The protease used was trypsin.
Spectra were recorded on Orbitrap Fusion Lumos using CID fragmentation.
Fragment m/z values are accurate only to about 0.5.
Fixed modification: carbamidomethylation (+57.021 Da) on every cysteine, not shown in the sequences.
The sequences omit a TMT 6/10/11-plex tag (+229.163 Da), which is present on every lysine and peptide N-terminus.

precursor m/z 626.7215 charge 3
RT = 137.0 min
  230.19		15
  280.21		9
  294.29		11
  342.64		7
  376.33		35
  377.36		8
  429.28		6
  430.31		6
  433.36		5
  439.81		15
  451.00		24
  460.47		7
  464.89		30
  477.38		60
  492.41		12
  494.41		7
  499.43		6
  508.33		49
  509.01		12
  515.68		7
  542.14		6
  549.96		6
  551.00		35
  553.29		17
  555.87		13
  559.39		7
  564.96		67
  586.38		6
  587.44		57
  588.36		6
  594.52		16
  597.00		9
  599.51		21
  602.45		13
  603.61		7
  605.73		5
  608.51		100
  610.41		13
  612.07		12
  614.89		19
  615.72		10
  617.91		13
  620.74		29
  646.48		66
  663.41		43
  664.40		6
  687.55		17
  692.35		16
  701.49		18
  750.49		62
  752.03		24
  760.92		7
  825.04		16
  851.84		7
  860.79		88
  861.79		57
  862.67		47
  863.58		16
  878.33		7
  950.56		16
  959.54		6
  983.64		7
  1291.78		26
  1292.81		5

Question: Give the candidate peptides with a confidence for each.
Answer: KPPFSLSWTK
Confidence: 0.99
Other candidates: -

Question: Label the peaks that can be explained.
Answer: b1^2+ at 294.29, y1 at 376.33, y1 isotope at 377.36, b4^2+ at 464.89, y2 at 477.38, b5-H2O^2+ at 499.43, b5^2+ at 508.33, b6-H2O^2+ at 555.87, a1 at 559.39, b6^2+ at 564.96, b1 at 587.44, b1 isotope at 588.36, b7-H2O^2+ at 599.51, b7^2+ at 608.51, parent-H2O^3+ at 620.74, y9^2+ at 646.48, y3 at 663.41, y3 isotope at 664.40, b8^2+ at 701.49, y4 at 750.49, b9^2+ at 752.03, y6 at 950.56, y9 at 1291.78, y9 isotope at 1292.81